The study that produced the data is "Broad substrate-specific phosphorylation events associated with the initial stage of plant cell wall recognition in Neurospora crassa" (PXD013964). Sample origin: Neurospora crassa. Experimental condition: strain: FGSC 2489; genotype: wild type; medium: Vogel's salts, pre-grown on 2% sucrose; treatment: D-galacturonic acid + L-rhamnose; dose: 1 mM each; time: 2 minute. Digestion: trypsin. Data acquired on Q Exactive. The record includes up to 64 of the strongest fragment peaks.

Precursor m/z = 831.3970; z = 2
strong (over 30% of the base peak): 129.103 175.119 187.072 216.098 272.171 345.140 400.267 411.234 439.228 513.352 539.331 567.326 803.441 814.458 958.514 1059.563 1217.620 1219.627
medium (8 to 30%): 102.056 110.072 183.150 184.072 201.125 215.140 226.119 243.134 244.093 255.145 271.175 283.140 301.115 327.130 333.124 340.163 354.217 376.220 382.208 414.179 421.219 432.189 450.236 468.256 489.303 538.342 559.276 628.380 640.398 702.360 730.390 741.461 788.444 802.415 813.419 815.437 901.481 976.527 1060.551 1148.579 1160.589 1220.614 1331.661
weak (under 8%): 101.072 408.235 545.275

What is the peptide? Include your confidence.
1. GSGENGTTGSWDLKPR (0.99)

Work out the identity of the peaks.
102.056	imm E
175.119	y1
184.072	b3-H2O
255.145	y2-NH3
272.171	y2
301.115	internal GEN
400.267	y3
432.189	internal TGSW
513.352	y4
628.380	y5
814.458	y6
901.481	y7
958.514	y8
1059.563	y9
1160.589	y10
1217.620	y11
1331.661	y12

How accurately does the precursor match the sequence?
Against the calculated m/z of 831.3975, the error is -0.6 ppm.

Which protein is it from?
Trehalose-phosphatase (NCU05041, Q7RX47), residues 159 to 174.

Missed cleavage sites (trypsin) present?
No.

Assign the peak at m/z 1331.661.
m/z 1331.661 is labelled y12, which refers to the last 12 residues (NGTTGSWDLKPR), charge 1+.